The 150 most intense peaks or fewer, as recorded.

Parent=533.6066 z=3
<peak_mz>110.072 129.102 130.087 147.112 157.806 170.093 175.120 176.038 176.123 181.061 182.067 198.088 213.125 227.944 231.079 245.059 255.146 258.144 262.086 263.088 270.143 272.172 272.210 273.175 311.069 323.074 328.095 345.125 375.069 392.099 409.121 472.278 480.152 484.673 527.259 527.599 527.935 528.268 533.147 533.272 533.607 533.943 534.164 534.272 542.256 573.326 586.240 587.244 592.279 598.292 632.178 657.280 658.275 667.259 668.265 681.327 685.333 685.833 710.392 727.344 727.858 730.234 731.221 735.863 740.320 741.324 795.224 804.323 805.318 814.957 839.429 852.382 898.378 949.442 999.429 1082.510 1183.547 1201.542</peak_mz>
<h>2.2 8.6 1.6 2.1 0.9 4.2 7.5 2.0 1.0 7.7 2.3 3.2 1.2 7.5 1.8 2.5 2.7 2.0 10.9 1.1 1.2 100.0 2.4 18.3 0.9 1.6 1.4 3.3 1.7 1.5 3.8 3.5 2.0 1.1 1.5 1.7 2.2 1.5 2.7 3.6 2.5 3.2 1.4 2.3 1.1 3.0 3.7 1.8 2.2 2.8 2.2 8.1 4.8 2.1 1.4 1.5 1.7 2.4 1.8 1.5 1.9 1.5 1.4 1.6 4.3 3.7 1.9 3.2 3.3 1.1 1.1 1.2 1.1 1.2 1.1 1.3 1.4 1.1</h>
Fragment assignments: 147.112 (y1 +K), 472.278 (y4 +PVE), 573.326 (y5 +T), 710.392 (y6 +H), 839.429 (y7 +E), 1082.510 (y9 +NE), 1183.547 (y10 +T), 592.279 (y10^2+), 685.333 (y12^2+ +SV), 735.863 (y13^2+ +T), 129.102 (y1-18), 130.087 (y1-17), 258.144 (y2-18), 727.344 (y13-17^2+), 213.125 (b2-17), 527.599 (precursor-18^3+), 527.935 (precursor-17^3+), 533.607 (precursor^3+), 110.072 (immonium H), 528.268 (precursor-17^3+ M+1), 533.943 (precursor^3+ M+1), 534.272 (precursor^3+ M+2), 685.833 (y12^2+ M+1)
Possible identities:
* KTSVTNEEHTPVEK | 90%
Modifications: none | Chemical formula: C67H111N19O26 | Error: +2.0 ppm | Explained intensity: 17% | From protein: Beta-chimaerin (Chn2, A0AAX6SLM9) | Location: 179-192 | Organism: Heterocephalus glaber | Observed mass: 1597.798 Da | Order not fixed by the main ion series: S3-V4, N6-E7, P11-E13

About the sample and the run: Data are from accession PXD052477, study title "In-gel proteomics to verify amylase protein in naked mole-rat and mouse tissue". Organisms in this study: Mus musculus and Heterocephalus glaber. Sample conditions: extract: in-gel tryptic digest. The proteins underwent trypsin digestion. MS2 spectra: HCD, acquired on Orbitrap Exploris 480.